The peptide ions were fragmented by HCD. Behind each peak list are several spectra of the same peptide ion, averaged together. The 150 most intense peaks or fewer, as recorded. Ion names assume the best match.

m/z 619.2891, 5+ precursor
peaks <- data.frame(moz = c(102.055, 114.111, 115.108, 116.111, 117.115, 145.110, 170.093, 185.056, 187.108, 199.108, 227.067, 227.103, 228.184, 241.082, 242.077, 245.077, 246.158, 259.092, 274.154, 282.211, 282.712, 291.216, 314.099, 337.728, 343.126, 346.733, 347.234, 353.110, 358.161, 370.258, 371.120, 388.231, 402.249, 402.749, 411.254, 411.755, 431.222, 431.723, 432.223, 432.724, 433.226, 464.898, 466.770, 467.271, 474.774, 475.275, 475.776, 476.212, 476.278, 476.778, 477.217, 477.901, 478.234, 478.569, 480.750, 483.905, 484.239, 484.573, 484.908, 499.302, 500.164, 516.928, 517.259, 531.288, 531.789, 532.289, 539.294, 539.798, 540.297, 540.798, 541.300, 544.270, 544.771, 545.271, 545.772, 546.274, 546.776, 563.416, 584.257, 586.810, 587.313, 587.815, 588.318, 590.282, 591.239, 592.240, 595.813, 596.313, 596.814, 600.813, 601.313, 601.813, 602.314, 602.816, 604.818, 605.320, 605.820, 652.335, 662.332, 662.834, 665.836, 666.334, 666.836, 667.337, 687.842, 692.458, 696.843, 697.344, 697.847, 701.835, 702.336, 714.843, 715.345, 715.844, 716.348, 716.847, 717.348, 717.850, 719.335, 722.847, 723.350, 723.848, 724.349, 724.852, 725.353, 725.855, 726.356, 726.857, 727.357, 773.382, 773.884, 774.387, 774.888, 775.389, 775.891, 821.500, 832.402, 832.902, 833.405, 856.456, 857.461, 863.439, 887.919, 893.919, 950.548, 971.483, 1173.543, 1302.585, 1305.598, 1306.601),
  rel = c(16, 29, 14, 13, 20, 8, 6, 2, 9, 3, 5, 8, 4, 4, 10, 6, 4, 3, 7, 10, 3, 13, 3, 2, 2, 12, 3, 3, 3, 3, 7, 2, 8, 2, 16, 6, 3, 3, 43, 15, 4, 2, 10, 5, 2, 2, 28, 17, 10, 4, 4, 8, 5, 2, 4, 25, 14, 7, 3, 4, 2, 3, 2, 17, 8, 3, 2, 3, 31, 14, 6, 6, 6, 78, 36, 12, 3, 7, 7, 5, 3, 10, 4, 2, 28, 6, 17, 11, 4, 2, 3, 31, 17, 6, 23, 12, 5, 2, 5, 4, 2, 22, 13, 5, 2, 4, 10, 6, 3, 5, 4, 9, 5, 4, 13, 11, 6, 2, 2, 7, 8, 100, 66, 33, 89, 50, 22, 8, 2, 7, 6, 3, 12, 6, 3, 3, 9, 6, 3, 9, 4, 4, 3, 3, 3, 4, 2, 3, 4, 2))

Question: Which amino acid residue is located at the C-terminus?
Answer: It is lysine (K).

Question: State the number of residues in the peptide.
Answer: Residues: 21.

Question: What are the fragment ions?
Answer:
y1: 291.216
y2: 563.416
y2++: 282.211
y3: 692.458
y3++: 346.733
y4: 821.500
y4++: 411.254
y5: 950.548
y5++: 475.776
y6++: 540.297
y7++: 604.818
y8++: 662.332
b1: 274.154
b3: 476.212
b4: 591.239
b5: 863.439
b5++: 432.223
b6++: 480.750
b7++: 545.271
b8++: 601.813
b9++: 666.334
b10++: 723.848
b11++: 773.382
y3-H2O++: 337.728
y4-H2O++: 402.249
y5-H2O++: 466.770
y6-H2O++: 531.288
y7-H2O++: 595.813
y9-H3PO4++: 696.843
y10-H3PO4++: 725.353
y11-H3PO4++: 774.888
y12-H3PO4++: 832.402
b10-H2O++: 714.843
b14-H3PO4++: 893.919
a1: 246.158
internal-PE-CO: 199.108
internal-ED-H2O: 227.067
internal-PE: 227.103
internal-EE-H2O: 241.082
internal-ED: 245.077
internal-EE: 259.092
internal-IED: 358.161
internal-K(itraq4)P: 370.258
internal-DK(itraq4): 388.231
internal-K(itraq4)PE: 499.302
internal-PEIED: 584.257
immonium E: 102.055
cleaved tag: 145.110
reporter: 114.111
reporter: 115.108
reporter: 116.111
reporter: 117.115
y2++ iso1: 282.712
y3++ iso1: 347.234
y4-H2O++ iso1: 402.749
y4++ iso1: 411.755
b5++ iso1: 432.724
b5++ iso2: 433.226
y5-H2O++ iso1: 467.271
y5++ iso1: 476.278
y5++ iso2: 476.778
b3 iso1: 477.217
y6-H2O++ iso1: 531.789
y6-H2O++ iso2: 532.289
y6++ iso1: 540.798
y6++ iso2: 541.300
b7++ iso1: 545.772
b7++ iso2: 546.274
b7++ iso3: 546.776
b4 iso1: 592.240
y7-H2O++ iso1: 596.313
y7-H2O++ iso2: 596.814
b8++ iso1: 602.314
b8++ iso2: 602.816
y7++ iso1: 605.320
y7++ iso2: 605.820
y8++ iso1: 662.834
b9++ iso1: 666.836
b9++ iso2: 667.337
y9-H3PO4++ iso1: 697.344
y9-H3PO4++ iso2: 697.847
b10-H2O++ iso1: 715.345
b10-H2O++ iso2: 715.844
b10++ iso1: 724.349
b10++ iso2: 724.852
y10-H3PO4++ iso1: 725.855
y10-H3PO4++ iso2: 726.356
y10-H3PO4++ iso3: 726.857
b11++ iso1: 773.884
b11++ iso2: 774.387
y11-H3PO4++ iso1: 775.389
y11-H3PO4++ iso2: 775.891
y12-H3PO4++ iso1: 832.902
y12-H3PO4++ iso2: 833.405

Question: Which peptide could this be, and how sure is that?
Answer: (itraq4)-ESDDK(itraq4)PEIEDVGS(ph)DEEEEEK(itraq4)K(itraq4) - 0.99

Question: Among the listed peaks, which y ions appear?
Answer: y1, y2, y3, y4, y5, y6, y7 and y8.